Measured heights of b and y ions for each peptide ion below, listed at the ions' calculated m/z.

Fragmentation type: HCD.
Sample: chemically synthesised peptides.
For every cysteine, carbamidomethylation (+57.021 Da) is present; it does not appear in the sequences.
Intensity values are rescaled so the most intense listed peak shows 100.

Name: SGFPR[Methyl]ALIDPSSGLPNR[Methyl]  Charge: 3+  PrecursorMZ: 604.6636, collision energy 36
145.061: 3 = b2
189.135: 15 = y1
200.619: 6 = y3(2+)
292.129: 4 = b3
303.178: 3 = y2
400.230: 67 = y3
421.230: 13 = y8(2+)
486.269: 2 = b9(2+)
513.314: 8 = y4
559.299: 3 = b5
570.336: 39 = y5
630.336: 5 = b6
657.368: 62 = y6
743.420: 25 = b7
744.400: 57 = y7
755.407: 1 = b15(2+)
760.931: 8 = y14(2+)
841.453: 43 = y8
856.504: 20 = b8
956.480: 5 = y9
971.531: 100 = b9
1299.669: 5 = b13

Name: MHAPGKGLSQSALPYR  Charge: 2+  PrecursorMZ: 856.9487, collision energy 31
175.119: 6 = y1
269.107: 79 = b2
340.144: 100 = b3
435.235: 18 = y3
494.218: 1 = b5
548.319: 3 = y4
610.343: 5 = y11(2+)
619.356: 2 = y5
622.313: 3 = b6
638.854: 4 = y12(2+)
687.380: 40 = y13(2+)
706.388: 4 = y6
722.899: 50 = y14(2+)
791.428: 13 = y15(2+)
792.419: 2 = b8
834.447: 4 = y7
921.479: 12 = y8
1034.563: 7 = y9
1091.584: 25 = y10
1219.679: 3 = y11
1276.701: 7 = y12
1278.662: 4 = b13
1373.754: 92 = y13
1444.791: 19 = y14
1581.850: 1 = y15

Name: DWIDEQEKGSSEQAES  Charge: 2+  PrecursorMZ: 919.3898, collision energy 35
106.050: 5 = y1
235.092: 4 = y2
302.114: 100 = b2
306.130: 2 = y3
415.198: 11 = b3
434.188: 2 = y4
530.225: 5 = b4
551.246: 1 = b9(2+)
659.267: 5 = b5
787.326: 2 = b6
802.347: 2 = b14(2+)
916.368: 4 = b7
922.411: 5 = y9
1051.454: 2 = y10
1101.485: 3 = b9
1179.512: 2 = y11
1188.517: 3 = b10
1275.549: 1 = b11
1404.591: 2 = b12
1423.582: 3 = y13

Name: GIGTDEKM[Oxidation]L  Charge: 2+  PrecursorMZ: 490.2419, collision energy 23
132.102: 5 = y1
171.113: 39 = b2
228.134: 8 = b3
279.137: 4 = y2
329.182: 6 = b4
376.678: 2 = y6(2+)
405.189: 13 = y7(2+)
407.232: 5 = y3
424.695: 6 = b8(2+)
444.209: 2 = b5
461.731: 4 = y8(2+)
536.275: 7 = y4
651.302: 18 = y5
701.346: 5 = b7
752.349: 10 = y6
809.371: 100 = y7
848.382: 7 = b8

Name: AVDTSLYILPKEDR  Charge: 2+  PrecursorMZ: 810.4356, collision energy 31
171.113: 13 = b2
175.119: 16 = y1
286.140: 16 = b3
290.146: 13 = y2
387.187: 10 = b4
419.188: 3 = y3
474.219: 8 = b5
517.287: 7 = y8(2+)
547.283: 3 = y4
573.830: 5 = y9(2+)
587.304: 10 = b6
617.346: 7 = y10(2+)
644.336: 97 = y5
667.869: 9 = y11(2+)
725.383: 11 = y12(2+)
750.367: 12 = b7
757.420: 69 = y6
774.917: 2 = y13(2+)
863.451: 6 = b8
870.504: 73 = y7
1033.568: 100 = y8
1146.652: 32 = y9
1233.684: 25 = y10
1334.731: 8 = y11
1449.758: 12 = y12

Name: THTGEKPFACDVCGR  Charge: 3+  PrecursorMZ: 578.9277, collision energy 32
175.119: 11 = y1
239.114: 100 = b2
340.162: 9 = b3
392.171: 18 = y3
491.239: 19 = y4
541.231: 22 = y9(2+)
605.279: 25 = y10(2+)
606.266: 18 = y5
698.311: 33 = y12(2+)
748.835: 69 = y13(2+)
766.297: 34 = y6
837.334: 34 = y7
969.479: 13 = b9
984.403: 18 = y8
1081.455: 85 = y9

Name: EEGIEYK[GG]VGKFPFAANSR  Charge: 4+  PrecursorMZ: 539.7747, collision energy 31
175.119: 4 = y1
224.119: 4 = y4(2+)
259.092: 10 = b2
259.638: 3 = y5(2+)
262.151: 10 = y2
316.114: 5 = b3
376.194: 43 = y3
381.698: 34 = y7(2+)
429.198: 3 = b4
447.231: 72 = y4
455.233: 13 = y8(2+)
479.265: 14 = y12(3+)
518.268: 100 = y5
519.280: 23 = y9(2+)
533.619: 14 = y13(3+)
547.791: 25 = y10(2+)
558.241: 4 = b5
570.623: 9 = b14(3+)
576.634: 3 = y14(3+)
597.325: 37 = y11(2+)
665.337: 29 = y6
718.394: 16 = y12(2+)
762.389: 86 = y7
799.926: 6 = y13(2+)
864.447: 10 = y14(2+)
909.458: 20 = y8

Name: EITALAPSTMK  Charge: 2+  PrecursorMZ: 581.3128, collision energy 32
147.113: 4 = y1
243.134: 22 = b2
278.153: 6 = y2
282.147: 4 = y5(2+)
344.182: 7 = b3
379.201: 34 = y3
415.219: 8 = b4
466.233: 5 = y4
528.303: 1 = b5
563.286: 100 = y5
634.323: 76 = y6
747.407: 49 = y7
818.444: 26 = y8
919.492: 50 = y9